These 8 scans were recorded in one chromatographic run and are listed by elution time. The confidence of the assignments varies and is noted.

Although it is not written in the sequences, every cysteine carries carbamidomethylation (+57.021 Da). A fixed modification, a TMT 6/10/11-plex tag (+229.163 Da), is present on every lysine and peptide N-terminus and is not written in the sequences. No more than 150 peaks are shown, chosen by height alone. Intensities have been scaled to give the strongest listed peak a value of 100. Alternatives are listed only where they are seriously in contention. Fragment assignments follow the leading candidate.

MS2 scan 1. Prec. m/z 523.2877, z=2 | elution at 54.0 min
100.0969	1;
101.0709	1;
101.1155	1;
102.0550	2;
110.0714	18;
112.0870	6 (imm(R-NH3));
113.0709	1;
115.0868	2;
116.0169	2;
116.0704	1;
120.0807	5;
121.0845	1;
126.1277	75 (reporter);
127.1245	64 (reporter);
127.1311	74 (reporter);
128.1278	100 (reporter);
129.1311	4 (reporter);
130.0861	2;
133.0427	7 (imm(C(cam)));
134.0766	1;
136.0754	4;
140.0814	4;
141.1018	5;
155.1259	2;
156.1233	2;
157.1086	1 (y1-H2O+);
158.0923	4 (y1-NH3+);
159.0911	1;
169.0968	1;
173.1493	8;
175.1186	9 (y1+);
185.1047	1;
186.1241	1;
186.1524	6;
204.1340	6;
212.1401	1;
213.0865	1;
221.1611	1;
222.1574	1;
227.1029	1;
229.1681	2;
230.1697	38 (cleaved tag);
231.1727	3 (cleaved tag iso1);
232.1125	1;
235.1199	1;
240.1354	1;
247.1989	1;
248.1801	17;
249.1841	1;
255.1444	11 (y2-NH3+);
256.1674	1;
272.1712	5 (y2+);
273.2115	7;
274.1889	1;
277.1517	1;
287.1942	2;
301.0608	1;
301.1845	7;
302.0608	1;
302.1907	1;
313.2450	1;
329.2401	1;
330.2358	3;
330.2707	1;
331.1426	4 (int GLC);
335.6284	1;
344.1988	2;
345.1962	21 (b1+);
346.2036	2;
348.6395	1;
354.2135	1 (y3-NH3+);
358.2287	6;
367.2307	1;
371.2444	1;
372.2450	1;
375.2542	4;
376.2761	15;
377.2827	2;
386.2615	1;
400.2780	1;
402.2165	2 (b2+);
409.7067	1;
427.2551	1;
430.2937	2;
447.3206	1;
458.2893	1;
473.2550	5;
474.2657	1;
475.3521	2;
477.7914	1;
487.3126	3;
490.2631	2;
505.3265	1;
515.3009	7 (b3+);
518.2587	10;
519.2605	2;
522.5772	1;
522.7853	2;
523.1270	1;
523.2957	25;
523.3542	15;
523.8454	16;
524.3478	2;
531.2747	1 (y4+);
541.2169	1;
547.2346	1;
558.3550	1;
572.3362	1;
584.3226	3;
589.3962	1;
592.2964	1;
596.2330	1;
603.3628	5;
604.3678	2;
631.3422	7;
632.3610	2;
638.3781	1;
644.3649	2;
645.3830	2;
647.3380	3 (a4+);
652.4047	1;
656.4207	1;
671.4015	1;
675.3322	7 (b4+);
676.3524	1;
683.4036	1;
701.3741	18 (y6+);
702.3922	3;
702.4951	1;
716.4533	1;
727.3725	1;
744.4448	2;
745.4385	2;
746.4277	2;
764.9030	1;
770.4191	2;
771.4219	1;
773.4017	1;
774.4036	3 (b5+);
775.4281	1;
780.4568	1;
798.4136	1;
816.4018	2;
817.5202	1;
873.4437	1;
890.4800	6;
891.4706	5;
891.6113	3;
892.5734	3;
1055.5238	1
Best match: N(deam)GLCVPR, 99%
Calculated mass: 1044.5589 Da
Matched intensity: 57%
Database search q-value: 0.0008
Species: Bos taurus

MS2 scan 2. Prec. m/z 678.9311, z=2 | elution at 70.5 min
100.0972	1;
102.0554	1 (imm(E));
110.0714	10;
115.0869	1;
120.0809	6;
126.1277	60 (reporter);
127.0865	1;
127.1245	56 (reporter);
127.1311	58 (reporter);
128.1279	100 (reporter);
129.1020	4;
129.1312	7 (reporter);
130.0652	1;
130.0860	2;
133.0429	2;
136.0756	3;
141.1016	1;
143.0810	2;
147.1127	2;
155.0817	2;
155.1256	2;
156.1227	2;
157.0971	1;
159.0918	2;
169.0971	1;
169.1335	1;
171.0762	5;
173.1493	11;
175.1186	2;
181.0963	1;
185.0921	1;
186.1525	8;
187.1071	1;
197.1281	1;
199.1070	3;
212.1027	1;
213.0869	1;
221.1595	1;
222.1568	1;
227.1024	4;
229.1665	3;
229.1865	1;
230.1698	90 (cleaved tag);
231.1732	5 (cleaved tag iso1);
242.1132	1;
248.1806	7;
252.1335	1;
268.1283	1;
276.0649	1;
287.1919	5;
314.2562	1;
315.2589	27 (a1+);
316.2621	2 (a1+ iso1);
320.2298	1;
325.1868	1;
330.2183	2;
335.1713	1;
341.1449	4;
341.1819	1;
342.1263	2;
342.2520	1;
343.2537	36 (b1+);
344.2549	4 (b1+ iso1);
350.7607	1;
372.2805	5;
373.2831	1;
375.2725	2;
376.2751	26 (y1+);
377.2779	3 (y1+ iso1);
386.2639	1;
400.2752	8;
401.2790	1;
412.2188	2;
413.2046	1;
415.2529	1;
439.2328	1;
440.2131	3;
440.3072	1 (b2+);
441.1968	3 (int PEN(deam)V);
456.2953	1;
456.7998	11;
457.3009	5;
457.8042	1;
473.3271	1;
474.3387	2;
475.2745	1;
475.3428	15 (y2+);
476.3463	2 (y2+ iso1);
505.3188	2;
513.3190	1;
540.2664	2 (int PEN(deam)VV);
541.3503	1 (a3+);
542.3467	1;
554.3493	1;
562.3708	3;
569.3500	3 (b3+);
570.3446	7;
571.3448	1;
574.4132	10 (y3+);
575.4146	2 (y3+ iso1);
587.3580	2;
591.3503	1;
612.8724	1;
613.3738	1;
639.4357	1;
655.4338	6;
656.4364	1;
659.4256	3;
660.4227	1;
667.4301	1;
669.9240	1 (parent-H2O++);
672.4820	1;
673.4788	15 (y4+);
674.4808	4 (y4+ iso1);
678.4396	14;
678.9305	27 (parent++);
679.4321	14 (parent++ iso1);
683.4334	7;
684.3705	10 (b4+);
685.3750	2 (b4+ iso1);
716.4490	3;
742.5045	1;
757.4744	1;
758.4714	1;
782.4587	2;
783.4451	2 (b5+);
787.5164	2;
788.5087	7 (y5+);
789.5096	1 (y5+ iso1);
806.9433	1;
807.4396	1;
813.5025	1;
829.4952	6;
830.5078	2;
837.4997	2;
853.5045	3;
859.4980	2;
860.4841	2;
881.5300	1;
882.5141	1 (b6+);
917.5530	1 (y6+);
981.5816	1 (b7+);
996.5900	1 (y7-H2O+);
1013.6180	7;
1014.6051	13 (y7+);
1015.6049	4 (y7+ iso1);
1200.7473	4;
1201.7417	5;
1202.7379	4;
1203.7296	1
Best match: LPEN(deam)VVVK, 99%
Calculated mass: 1355.8430 Da
Matched intensity: 69%
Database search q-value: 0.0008

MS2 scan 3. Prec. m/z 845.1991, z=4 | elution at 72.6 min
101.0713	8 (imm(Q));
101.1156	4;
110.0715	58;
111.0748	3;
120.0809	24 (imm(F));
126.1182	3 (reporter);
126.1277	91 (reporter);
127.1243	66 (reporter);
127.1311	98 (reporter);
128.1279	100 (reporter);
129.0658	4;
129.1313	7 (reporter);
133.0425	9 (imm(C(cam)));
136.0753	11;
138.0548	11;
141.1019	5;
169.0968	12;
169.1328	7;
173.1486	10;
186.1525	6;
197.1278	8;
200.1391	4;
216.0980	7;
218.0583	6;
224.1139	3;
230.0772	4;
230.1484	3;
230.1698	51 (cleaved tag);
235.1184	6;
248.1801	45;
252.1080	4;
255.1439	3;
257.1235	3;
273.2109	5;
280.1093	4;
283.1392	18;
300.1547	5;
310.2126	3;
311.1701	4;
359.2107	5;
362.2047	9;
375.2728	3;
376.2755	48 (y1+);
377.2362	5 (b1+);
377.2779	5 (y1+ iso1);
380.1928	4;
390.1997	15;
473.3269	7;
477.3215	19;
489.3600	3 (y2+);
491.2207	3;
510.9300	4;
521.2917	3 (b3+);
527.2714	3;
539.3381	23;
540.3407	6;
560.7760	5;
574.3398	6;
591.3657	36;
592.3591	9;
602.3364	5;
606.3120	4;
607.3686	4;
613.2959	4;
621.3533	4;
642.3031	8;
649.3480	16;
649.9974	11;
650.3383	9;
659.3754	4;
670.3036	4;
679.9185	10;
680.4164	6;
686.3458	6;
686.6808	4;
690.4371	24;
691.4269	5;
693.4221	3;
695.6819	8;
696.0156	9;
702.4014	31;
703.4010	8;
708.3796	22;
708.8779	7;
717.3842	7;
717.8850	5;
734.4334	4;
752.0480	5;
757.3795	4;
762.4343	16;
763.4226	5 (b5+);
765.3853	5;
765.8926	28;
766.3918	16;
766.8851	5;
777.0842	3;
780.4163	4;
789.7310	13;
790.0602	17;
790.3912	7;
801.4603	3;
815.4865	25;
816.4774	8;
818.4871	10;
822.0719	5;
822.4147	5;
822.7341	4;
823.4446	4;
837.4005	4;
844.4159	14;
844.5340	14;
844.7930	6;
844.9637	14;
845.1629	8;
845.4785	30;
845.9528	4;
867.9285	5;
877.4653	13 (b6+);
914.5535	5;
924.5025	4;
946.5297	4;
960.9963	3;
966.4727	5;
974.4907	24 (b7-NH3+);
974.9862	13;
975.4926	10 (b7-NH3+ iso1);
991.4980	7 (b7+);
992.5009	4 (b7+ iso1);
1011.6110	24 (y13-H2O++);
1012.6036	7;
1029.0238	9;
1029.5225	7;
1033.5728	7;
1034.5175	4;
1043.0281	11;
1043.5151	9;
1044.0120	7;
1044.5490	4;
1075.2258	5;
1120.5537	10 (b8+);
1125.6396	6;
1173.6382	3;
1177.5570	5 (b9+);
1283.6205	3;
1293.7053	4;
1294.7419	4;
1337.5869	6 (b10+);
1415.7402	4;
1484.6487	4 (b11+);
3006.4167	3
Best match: FSGELNNEGCFSQQVN(deam)TKIFQLK via the M+1 peak, 25%; or FSGELNNEGCFSQQVNTKIFQ(deam)LK via the M+1 peak, 10%; or FSGELNNEGCFSQQ(deam)VNTKIFQLK via the M+1 peak, 5%; or FSGELNNEGCFSQ(deam)QVNTKIFQLK via the M+1 peak, 5%

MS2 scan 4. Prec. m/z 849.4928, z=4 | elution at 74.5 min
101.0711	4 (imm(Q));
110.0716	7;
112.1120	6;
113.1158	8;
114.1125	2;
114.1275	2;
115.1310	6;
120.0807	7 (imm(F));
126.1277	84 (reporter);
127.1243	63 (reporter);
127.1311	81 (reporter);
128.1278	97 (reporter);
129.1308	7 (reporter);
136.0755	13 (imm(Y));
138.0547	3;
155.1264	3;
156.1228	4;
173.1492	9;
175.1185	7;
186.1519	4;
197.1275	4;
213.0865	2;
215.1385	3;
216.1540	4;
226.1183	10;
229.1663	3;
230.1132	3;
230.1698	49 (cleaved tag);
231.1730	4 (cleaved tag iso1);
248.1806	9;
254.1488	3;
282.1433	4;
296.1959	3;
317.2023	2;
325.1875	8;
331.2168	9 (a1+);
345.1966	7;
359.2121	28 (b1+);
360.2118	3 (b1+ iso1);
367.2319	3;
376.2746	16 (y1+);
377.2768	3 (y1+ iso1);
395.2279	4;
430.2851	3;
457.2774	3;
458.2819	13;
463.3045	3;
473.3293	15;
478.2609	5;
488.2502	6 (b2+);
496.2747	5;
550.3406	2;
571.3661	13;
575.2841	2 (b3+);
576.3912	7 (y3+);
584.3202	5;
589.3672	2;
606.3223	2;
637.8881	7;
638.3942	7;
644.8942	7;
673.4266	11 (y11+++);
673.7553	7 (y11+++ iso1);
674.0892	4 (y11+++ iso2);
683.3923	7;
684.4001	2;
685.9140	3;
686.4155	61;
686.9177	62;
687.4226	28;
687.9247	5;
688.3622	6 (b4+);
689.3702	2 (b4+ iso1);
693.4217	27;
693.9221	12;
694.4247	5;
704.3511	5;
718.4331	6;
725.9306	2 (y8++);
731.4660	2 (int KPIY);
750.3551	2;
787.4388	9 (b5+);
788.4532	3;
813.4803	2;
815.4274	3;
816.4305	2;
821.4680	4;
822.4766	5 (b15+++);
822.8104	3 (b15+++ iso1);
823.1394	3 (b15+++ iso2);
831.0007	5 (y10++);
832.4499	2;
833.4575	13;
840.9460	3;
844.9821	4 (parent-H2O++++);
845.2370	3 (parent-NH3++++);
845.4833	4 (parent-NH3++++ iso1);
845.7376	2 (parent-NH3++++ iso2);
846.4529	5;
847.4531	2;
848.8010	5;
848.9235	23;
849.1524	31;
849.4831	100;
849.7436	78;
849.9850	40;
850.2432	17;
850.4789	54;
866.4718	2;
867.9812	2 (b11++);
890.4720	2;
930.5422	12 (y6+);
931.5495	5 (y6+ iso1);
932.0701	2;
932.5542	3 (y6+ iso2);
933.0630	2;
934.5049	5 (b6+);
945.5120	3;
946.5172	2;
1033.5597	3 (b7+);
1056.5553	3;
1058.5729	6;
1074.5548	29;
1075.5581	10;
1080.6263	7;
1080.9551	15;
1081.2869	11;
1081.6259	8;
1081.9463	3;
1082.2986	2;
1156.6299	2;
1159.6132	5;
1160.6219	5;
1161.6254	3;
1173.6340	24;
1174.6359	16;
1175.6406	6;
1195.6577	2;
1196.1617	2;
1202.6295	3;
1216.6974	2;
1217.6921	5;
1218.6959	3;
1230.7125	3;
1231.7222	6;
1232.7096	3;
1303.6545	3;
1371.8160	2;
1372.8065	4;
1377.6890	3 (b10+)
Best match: EESLVFVQTDKPIYKPEQTVK, 99%
Calculated mass: 3393.9571 Da
Matched intensity: 36%
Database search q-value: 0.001
Species: Bos taurus
Peptide ends: one end was not made by the enzyme

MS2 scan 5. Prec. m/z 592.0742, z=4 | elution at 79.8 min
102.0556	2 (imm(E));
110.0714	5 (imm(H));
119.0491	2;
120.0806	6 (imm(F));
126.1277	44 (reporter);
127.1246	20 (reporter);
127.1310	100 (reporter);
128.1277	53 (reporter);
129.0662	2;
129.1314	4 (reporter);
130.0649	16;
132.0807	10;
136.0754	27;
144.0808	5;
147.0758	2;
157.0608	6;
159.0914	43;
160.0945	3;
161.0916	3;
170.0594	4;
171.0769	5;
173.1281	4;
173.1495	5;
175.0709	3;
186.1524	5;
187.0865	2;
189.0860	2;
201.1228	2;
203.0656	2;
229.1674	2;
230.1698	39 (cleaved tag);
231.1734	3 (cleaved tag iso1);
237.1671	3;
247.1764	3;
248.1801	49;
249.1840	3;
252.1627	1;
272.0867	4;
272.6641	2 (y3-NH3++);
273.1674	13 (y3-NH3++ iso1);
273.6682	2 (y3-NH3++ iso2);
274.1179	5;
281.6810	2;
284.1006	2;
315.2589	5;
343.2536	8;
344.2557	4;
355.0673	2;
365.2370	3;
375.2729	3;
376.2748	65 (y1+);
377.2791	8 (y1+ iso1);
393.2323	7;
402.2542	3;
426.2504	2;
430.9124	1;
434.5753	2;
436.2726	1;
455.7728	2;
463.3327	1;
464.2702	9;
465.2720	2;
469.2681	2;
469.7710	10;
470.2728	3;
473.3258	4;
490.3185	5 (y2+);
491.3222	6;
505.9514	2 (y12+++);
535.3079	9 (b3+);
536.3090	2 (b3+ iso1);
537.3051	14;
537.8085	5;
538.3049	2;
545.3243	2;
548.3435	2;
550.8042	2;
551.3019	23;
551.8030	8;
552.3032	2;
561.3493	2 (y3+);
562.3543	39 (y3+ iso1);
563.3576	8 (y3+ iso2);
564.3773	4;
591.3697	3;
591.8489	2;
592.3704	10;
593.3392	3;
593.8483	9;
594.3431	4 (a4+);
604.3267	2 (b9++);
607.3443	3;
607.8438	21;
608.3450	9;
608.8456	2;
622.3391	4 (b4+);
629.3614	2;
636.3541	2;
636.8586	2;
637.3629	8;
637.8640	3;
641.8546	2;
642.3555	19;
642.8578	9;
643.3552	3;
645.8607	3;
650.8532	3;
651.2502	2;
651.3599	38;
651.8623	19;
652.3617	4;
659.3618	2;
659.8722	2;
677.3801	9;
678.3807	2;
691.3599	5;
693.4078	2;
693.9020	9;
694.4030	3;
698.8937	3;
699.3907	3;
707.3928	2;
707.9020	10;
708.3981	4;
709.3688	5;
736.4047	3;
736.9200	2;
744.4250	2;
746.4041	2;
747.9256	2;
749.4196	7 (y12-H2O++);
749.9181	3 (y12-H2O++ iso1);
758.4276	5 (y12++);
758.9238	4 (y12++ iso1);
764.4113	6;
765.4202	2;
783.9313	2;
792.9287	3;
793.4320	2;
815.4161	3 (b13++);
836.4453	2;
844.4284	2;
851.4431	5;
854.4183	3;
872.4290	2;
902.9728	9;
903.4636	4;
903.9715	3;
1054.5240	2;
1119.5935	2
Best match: FTGSQPFGRGVEHATANK via the M+3 peak, 50%

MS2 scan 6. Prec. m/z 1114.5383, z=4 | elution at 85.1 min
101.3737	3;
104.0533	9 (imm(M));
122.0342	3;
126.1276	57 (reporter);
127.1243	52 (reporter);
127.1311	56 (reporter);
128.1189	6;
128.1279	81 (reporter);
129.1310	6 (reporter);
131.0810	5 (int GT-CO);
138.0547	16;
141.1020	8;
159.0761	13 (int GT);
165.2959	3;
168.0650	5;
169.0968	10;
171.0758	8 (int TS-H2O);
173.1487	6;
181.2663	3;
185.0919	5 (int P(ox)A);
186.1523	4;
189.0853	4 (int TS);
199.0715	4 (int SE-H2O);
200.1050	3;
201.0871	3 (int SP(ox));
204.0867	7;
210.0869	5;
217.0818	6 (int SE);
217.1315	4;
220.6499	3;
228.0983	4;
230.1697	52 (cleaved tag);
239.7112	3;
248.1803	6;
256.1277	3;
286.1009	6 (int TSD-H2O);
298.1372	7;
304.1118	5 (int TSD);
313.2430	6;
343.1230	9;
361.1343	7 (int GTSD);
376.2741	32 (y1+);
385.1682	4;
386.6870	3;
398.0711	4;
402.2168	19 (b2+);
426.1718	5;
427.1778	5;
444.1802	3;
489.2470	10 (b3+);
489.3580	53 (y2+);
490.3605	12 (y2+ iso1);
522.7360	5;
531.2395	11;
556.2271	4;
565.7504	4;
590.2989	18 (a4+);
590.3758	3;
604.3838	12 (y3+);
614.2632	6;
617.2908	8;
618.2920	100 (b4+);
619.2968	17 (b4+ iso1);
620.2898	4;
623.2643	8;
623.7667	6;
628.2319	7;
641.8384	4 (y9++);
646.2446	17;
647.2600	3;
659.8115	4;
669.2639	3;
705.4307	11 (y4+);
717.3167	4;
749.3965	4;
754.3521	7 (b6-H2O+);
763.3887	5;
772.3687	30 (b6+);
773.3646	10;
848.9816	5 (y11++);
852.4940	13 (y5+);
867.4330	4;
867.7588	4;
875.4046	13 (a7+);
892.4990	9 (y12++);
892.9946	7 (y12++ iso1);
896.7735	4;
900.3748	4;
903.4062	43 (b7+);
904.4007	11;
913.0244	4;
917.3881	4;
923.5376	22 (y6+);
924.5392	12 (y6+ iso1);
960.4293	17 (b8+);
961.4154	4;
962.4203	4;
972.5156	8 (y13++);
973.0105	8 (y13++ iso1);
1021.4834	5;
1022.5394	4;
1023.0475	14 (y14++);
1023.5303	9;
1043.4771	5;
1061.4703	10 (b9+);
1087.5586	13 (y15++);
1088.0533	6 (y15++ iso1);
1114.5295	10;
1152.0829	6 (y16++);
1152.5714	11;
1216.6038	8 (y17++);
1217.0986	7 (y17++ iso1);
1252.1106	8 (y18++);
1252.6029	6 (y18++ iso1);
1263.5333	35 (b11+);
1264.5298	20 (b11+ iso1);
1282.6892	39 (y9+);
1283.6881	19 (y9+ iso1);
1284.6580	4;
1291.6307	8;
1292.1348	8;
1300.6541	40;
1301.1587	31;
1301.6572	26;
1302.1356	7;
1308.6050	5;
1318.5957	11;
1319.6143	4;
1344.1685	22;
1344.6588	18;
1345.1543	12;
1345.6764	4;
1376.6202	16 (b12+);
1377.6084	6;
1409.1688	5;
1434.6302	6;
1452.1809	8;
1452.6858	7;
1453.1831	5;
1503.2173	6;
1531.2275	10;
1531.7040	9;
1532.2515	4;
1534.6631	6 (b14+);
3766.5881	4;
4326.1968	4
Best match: GDSEPGMGTSDLGTSESP(ox)AEEETCSGKPFDAFTDLK via the M+2 peak, 90%
Calculated mass: 4452.0717 Da
Matched intensity: 63%
Species: Bos taurus

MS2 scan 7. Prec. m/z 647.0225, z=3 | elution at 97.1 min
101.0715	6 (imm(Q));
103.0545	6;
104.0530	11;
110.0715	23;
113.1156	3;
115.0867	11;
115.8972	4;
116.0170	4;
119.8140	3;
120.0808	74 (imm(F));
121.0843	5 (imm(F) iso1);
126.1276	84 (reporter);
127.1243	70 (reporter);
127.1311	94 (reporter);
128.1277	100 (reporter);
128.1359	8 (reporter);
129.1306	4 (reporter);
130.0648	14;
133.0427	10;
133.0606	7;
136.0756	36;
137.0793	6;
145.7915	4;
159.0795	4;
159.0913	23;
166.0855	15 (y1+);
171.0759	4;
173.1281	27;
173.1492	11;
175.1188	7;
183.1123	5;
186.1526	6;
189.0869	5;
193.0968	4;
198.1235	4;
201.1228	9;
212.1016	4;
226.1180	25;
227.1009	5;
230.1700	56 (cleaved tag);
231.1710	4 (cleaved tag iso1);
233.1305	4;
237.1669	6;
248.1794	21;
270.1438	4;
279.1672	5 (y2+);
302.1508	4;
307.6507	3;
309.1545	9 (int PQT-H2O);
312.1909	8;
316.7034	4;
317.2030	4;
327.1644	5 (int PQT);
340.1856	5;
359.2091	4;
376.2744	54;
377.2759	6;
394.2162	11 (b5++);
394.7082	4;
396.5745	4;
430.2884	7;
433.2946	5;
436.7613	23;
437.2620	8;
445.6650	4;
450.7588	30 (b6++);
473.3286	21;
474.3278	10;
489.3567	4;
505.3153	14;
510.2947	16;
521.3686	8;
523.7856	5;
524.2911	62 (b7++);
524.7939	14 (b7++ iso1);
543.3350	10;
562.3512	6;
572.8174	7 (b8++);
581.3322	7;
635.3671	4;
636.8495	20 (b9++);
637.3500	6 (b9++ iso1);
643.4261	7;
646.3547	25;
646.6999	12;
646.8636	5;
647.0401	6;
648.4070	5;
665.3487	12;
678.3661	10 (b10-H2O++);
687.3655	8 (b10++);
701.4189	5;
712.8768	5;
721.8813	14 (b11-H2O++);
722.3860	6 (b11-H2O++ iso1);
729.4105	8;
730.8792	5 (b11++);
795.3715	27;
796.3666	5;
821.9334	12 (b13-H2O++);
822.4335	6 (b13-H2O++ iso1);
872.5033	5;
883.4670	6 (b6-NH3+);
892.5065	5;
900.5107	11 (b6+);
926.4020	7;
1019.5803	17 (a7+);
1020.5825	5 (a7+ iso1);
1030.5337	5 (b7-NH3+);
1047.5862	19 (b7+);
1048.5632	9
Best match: RDTANLFPQTSLSLF, 99%
Calculated mass: 1938.0414 Da
Matched intensity: 53%
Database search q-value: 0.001
Species: Bos taurus
Peptide ends: one end was not made by the enzyme

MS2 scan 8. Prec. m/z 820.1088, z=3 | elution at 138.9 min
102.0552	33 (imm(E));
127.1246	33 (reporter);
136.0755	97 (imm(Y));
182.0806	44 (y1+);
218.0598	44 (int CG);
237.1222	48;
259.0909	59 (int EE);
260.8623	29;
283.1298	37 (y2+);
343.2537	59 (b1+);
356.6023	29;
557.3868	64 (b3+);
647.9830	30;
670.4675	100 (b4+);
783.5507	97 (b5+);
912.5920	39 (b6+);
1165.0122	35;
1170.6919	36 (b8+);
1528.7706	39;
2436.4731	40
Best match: IITILEEEVQVSVCGLYTY, 90%
Calculated mass: 2457.2916 Da
Matched intensity: 75%
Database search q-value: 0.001
Species: Bos taurus
Peptide ends: one end was not made by the enzyme

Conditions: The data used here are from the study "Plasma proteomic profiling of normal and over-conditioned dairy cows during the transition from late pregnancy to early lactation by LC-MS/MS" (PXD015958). Sample organism: Bos taurus. Recorded for this sample: strain: Holstein; material: blood plasma. The digest was prepared with trypsin. The data come from Q Exactive Plus.